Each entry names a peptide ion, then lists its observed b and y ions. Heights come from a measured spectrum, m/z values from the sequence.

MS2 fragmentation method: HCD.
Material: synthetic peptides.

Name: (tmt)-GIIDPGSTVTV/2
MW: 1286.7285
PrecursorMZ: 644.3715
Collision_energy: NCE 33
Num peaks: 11
118.086 3 y1
219.134 36 y2
287.192 6 b1
400.276 15 b2
513.360 14 b3
628.387 100 b4
660.356 2 y7
782.461 21 b6
869.493 13 b7
970.541 21 b8
1069.609 11 b9

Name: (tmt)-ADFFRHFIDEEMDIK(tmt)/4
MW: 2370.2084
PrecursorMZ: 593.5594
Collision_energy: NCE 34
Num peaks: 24
245.184 5 y2²⁺
301.207 1 b1
368.217 2 y4²⁺
376.276 100 y1
384.205 1 b7³⁺
416.234 8 b2
433.740 3 b5²⁺
460.242 20 b9³⁺
489.360 45 y2
502.269 9 b6²⁺
503.256 14 b10³⁺
546.270 18 b11³⁺
575.803 17 b7²⁺
589.950 2 b12³⁺
604.387 54 y3
628.293 12 b13³⁺
632.345 19 b8²⁺
689.859 31 b9²⁺
735.427 10 y4
754.380 26 b10²⁺
818.901 57 b11²⁺
864.470 1 y5
884.422 4 b12²⁺
941.935 24 b13²⁺

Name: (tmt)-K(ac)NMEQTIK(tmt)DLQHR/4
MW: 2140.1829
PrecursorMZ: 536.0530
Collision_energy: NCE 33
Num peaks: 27
175.119 11 y1
257.663 29 b2²⁺
277.164 7 y4²⁺
312.178 5 y2
323.183 12 b3²⁺
334.677 1 y5²⁺
380.235 3 y7³⁺
387.704 10 b4²⁺
400.276 9 b1
413.917 4 y8³⁺
440.236 10 y3
451.734 1 b5²⁺
502.258 6 b6²⁺
513.306 53 y6²⁺
514.319 100 b2
553.320 18 y4
569.848 42 y7²⁺
620.372 92 y8²⁺
645.359 43 b3
668.347 10 y5
684.401 80 y9²⁺
748.923 22 y10²⁺
774.402 24 b4
794.942 4 b9²⁺
814.443 1 y11²⁺
902.460 4 b5
1003.508 2 b6

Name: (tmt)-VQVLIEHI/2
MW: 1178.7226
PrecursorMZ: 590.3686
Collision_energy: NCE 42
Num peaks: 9
269.161 49 y2
329.239 28 b1
398.203 5 y3
457.297 74 b2
511.287 1 y4
556.366 100 b3
669.450 98 b4
782.534 31 b5
911.576 18 b6

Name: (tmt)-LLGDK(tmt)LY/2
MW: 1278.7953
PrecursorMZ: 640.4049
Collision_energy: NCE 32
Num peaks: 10
343.254 83 b1
456.338 43 b2
493.326 36 b5²⁺
513.360 8 b3
549.868 98 b6²⁺
628.387 100 b4
652.423 96 y3
767.450 9 y4
824.472 42 y5
937.556 63 y6

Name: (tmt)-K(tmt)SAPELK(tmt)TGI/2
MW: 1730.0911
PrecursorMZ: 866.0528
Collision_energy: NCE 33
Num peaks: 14
542.842 5 b6²⁺
587.428 39 b1
647.429 19 y4
674.460 20 b2
721.471 100 b7²⁺
745.497 31 b3
760.513 27 y5
771.995 55 b8²⁺
800.505 32 b9²⁺
971.593 22 b5
986.608 36 y7
1057.646 14 y8
1084.677 10 b6
1144.677 38 y9

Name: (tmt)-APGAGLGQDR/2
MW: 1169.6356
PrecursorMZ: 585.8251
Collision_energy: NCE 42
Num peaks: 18
175.119 85 y1
290.146 5 y2
301.207 80 b1
398.260 3 b2
418.204 3 y3
435.725 4 y9²⁺
455.282 9 b3
475.226 9 y4
526.319 12 b4
583.340 46 b5
588.310 4 y5
645.331 10 y6
696.424 9 b6
716.369 8 y7
753.446 11 b7
773.390 21 y8
870.443 100 y9
881.504 3 b8

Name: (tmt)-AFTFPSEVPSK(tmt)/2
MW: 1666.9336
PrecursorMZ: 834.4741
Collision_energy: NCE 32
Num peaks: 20
301.207 30 b1
376.276 14 y1
448.276 28 b2
463.308 3 y2
486.782 1 y7²⁺
549.323 45 b3
560.361 100 y3
659.429 17 y4
696.392 45 b4
788.472 4 y5
793.445 1 b5
875.504 5 y6
880.477 3 b6
972.556 46 y7
1009.519 18 b7
1108.588 17 b8
1119.625 9 y8
1220.672 6 y9
1292.672 1 b10
1367.741 5 y10

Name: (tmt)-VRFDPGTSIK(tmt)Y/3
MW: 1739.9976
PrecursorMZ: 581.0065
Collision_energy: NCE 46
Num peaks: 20
182.081 1 y1
243.174 36 b2²⁺
316.708 4 b3²⁺
329.239 15 b1
374.221 100 b4²⁺
422.748 1 b5²⁺
451.258 2 b6²⁺
485.340 5 b2
501.782 2 b7²⁺
539.339 28 y2
545.298 3 b8²⁺
632.408 4 b3
652.423 7 y3
739.455 7 y4
747.435 26 b4
840.503 2 y5
897.524 3 y6
901.509 1 b6
994.577 6 y7
1089.589 2 b8

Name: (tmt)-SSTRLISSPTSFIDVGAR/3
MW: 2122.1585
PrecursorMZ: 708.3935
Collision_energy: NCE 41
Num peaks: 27
175.119 31 y1
246.156 2 y2
303.178 8 y3
317.202 6 b1
331.195 15 b4²⁺
387.737 3 b5²⁺
402.246 100 y4
404.234 5 b2
444.279 2 b6²⁺
487.795 3 b7²⁺
505.282 5 b3
517.273 6 y5
531.311 7 b8²⁺
630.357 13 y6
673.878 17 b11²⁺
747.412 9 b12²⁺
777.425 5 y7
803.954 2 b13²⁺
861.467 18 b14²⁺
864.457 8 y8
965.505 5 y9
975.031 2 b17²⁺
1061.615 1 b8
1062.558 9 y10
1149.590 3 y11
1236.622 5 y12
1349.706 2 y13

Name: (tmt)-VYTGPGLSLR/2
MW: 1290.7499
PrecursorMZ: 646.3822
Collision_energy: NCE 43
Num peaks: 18
175.119 100 y1
288.203 20 y2
329.239 63 b1
375.235 7 y3
488.319 3 y4
492.302 31 b2
545.341 2 y5
593.350 19 b3
642.393 10 y6
650.371 38 b4
699.415 11 y7
747.424 3 b5
800.462 10 y8
804.445 28 b6
917.529 5 b7
963.526 15 y9
1004.561 3 b8
1117.646 6 b9

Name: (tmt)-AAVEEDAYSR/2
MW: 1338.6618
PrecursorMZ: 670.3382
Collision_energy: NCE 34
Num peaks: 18
175.119 22 y1
262.151 4 y2
301.207 21 b1
372.244 22 b2
425.214 3 y3
471.313 21 b3
496.251 100 y4
600.355 20 b4
611.278 15 y5
729.398 14 b5
740.321 12 y6
844.425 81 b6
869.364 13 y7
915.462 35 b7
968.432 13 y8
1039.469 24 y9
1078.525 11 b8
1165.557 10 b9

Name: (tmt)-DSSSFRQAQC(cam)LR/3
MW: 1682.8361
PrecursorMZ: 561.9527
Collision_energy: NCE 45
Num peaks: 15
175.119 100 y1
288.203 10 y2
345.197 20 b1
432.229 14 b2
448.234 11 y3
455.235 15 b6²⁺
519.261 30 b3
554.783 12 b8²⁺
576.292 15 y4
606.293 37 b4
618.812 13 b9²⁺
647.329 27 y5
670.330 12 y11²⁺
753.362 14 b5
775.388 18 y6